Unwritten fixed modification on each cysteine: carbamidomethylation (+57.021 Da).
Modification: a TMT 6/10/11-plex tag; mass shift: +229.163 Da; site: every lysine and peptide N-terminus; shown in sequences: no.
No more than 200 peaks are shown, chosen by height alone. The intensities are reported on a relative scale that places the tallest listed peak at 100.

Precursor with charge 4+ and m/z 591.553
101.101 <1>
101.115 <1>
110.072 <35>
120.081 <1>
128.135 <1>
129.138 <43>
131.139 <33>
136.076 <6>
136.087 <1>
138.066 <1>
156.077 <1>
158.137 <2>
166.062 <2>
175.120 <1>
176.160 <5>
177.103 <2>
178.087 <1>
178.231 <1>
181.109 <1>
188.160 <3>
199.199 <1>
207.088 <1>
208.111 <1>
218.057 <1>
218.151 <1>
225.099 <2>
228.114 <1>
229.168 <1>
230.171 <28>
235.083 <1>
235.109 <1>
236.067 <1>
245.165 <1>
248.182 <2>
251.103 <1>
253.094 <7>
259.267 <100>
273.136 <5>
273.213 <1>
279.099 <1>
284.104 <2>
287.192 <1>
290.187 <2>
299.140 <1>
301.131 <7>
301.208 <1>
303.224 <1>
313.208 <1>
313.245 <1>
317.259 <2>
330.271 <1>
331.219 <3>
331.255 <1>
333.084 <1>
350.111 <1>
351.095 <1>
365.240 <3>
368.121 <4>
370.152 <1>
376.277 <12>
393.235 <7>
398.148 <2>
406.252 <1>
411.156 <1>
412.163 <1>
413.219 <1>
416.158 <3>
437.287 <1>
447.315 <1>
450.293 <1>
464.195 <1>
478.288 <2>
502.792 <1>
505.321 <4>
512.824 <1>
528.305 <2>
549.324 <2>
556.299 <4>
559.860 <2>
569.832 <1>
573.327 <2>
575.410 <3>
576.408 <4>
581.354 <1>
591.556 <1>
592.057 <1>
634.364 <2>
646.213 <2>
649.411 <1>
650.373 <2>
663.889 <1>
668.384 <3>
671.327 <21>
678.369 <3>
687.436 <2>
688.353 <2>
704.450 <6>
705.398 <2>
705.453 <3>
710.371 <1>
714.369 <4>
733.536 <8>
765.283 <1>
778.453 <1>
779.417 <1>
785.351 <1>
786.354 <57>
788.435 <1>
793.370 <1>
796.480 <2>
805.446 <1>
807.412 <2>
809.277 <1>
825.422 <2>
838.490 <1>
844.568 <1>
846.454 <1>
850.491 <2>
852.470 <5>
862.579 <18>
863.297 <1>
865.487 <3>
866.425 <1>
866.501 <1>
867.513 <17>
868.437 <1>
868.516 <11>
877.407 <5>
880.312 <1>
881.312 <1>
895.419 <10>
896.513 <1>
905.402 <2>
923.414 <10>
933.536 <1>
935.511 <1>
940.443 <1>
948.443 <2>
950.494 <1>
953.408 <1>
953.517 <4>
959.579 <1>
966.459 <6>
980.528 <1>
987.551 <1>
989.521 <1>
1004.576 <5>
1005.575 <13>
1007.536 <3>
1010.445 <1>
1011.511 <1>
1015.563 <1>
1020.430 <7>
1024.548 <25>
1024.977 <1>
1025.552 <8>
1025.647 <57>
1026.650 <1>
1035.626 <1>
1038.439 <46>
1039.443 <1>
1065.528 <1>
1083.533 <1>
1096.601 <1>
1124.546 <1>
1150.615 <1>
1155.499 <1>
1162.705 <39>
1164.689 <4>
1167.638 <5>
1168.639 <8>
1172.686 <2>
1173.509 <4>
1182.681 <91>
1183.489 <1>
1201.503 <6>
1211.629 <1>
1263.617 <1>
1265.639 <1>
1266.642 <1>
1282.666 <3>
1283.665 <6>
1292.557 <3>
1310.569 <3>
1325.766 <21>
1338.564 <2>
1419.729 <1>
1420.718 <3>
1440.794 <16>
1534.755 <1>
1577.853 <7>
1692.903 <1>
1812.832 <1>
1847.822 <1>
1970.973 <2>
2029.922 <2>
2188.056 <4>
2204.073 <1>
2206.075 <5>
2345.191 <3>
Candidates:
  YYDDHDYHYEKK, probability 99%
PTMs: only the fixed ones
Molecular formula: C101[13C]12H158N21[15N]3O31
Share of listed intensity explained: 53%
Bonds covered: 11 of 11
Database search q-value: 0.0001
Protein's organism: Bacillus subtilis
Neutral mass: 2362.183 Da
Interpreted peaks: 110.072 (imm H) | 128.135 (reporter ion) | 129.138 (reporter ion) | 131.139 (reporter ion) | 136.076 (imm Y) | 225.099 (internal-DH-CO) | 230.171 (intact tag) | 251.103 (internal-YD-CO) | 253.094 (internal-DH) | 273.136 (internal-YH-CO) | 279.099 (internal-YD) | 301.131 (internal-YH) | 365.240 (a1) | 368.121 (internal-DDH) | 376.277 (y1) | 393.235 (b1) | 416.158 (internal-HDY) | 464.195 (internal-YHY) | 528.305 (a2) | 556.299 (b2) | 591.556 (parent 4+) | 650.373 (internal-YEK) | 671.327 (b3) | 733.536 (y2) | 786.354 (b4) | 844.568 (y3-H2O) | 862.579 (y3) | 895.419 (a5) | 905.402 (b5-H2O) | 923.414 (b5) | 1010.445 (a6) | 1020.430 (b6-H2O) | 1025.647 (y4) | 1026.650 (y4 M+1) | 1038.439 (b6) | 1039.443 (b6 M+1) | 1162.705 (y5) | 1173.509 (a7) | 1183.489 (b7-H2O) | 1201.503 (b7) | 1310.569 (a8) | 1325.766 (y6) | 1338.564 (b8) | 1440.794 (y7) | 1577.853 (y8) | 1970.973 (y11)

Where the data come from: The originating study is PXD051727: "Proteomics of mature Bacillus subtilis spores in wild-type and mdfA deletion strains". Sample organism: Bacillus subtilis PY79. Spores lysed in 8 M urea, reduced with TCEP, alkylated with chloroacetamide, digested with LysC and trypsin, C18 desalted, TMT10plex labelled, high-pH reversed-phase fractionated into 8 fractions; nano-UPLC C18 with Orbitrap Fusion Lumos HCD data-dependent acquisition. Conditions of this sample: strain: PY79; material: mature spores; extract: high pH reversed-phase peptide fraction; fraction: 3. Cleaved with trypsin.